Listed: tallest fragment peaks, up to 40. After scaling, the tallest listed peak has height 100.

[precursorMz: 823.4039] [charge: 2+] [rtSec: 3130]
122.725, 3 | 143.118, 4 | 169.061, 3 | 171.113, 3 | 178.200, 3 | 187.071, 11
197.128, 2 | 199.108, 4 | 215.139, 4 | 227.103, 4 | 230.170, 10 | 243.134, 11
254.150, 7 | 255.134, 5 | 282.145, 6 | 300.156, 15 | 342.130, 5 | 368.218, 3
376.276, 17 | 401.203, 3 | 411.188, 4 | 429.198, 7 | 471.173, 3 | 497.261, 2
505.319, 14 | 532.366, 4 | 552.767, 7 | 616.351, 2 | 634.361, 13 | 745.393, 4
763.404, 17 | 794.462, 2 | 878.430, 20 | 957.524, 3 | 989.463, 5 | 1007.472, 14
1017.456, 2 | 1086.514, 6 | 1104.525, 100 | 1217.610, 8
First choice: EGLELPEDEEEK[+229.1629]
Reliability: near certain
Error: -0.0 ppm
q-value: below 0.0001
Interpreted peaks: [(143.12, "int GL-CO"), (169.06, "b2-H2O"), (171.11, "int GL"), (187.07, "b2"), (199.11, "int PE-CO"), (215.14, "int LE-CO"), (227.10, "int PE"), (230.17, "whole tag"), (243.13, "int LE"), (282.15, "b3-H2O"), (300.16, "b3"), (342.13, "int PED"), (376.28, "y1"), (401.20, "a4"), (411.19, "b4-H2O"), (429.20, "b4"), (471.17, "int PEDE"), (505.32, "y2"), (552.77, "y7++"), (616.35, "y3-H2O"), (634.36, "y3"), (745.39, "y4-H2O"), (763.40, "y4"), (878.43, "y5"), (989.46, "y6-H2O"), (1007.47, "y6"), (1086.51, "y7-H2O"), (1104.53, "y7"), (1217.61, "y8")]

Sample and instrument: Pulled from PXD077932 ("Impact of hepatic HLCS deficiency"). Species: Mus musculus. Sample conditions: run type: fraction series; material: liver; genotype: Hlcs floxed; time: 24 h fasted; tmt mix: eGFP-injected control and iCre-injected Hlcs liver knockout; fraction: 24. The digestion used trypsin. Instrument: Orbitrap Fusion Lumos; fragmentation: HCD.